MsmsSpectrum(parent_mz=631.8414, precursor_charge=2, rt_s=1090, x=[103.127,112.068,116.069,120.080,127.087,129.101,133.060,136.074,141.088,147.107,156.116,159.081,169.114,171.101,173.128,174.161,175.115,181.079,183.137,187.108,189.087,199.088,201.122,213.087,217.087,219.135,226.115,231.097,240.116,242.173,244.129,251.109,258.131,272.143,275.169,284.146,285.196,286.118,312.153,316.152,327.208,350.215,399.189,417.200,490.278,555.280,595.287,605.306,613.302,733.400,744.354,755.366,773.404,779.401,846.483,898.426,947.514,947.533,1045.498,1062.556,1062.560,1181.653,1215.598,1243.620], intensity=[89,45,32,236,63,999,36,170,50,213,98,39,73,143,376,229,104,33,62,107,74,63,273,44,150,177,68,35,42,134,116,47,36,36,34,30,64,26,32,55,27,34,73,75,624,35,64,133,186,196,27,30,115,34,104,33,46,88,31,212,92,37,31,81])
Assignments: y4 at 490.28; y5 +D at 605.31; y6 +K at 733.40; y7 +L at 846.48; y8 +T at 947.53; y9 +D at 1062.56; b2 +SI at 201.12; b3 +D at 316.15; b4 +T at 417.20; b7 +LKD at 773.40; b4-H2O at 399.19; a2 at 173.13; immonium F at 120.08
Call: SIDTLKDPAFR
Match probability: 99%
Alternative assignments: none in contention
Calculated mass: 1261.6667 Da; Precursor mass error: +1.3 ppm; Intensity explained: 36%; Cleavages seen: 6 of 10; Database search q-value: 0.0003

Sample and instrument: Digestion of the proteins employed trypsin.